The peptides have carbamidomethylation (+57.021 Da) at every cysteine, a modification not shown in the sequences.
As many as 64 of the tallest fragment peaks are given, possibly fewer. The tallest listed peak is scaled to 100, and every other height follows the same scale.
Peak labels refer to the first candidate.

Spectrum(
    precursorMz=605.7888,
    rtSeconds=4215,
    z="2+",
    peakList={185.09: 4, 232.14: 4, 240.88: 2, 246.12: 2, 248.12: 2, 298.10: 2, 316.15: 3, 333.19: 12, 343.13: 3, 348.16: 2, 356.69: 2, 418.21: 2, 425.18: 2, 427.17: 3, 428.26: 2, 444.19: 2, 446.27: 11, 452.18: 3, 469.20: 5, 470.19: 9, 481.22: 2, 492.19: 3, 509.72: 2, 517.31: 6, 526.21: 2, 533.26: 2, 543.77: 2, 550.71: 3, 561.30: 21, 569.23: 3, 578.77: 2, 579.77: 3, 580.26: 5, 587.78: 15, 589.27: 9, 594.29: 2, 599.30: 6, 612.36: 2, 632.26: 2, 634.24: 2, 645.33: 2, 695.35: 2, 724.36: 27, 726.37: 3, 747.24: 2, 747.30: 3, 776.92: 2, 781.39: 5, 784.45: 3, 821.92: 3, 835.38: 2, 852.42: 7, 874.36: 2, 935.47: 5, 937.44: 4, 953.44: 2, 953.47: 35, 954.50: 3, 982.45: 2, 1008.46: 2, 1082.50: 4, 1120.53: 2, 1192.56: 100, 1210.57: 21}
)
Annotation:
| m/z | ion |
|---|---|
| 232.14 | y2 +GR |
| 333.19 | y3 +T |
| 446.27 | y4 +L |
| 561.30 | y5 +D |
| 724.36 | y6 +Y |
| 852.42 | y7 +Q |
| 953.47 | y8 +T |
| 1082.50 | y9 +E |
| 428.26 | y4-18 |
| 469.20 | b4-18 |
| 470.19 | b4-17 |
| 632.26 | b5-18 |
| 747.30 | b6-18 |
| 1210.57 | prec |
Candidates:
  QETQYDLTGR (prob. 99%)
Mods: none; Molecular formula: C50H79N15O20; Calculated mass: 1209.5626 Da; Bonds covered: 8 of 9; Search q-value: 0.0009; Taxon: Flavobacterium johnsoniae; Measured neutral mass: 1209.563 Da; Order not shown by the fragments: G9-R10

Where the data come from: The material is from Flavobacterium johnsoniae. Conditions of this sample: medium: CYE medium. The peptides come from proteins digested with trypsin. Instrument of acquisition: timsTOF Pro.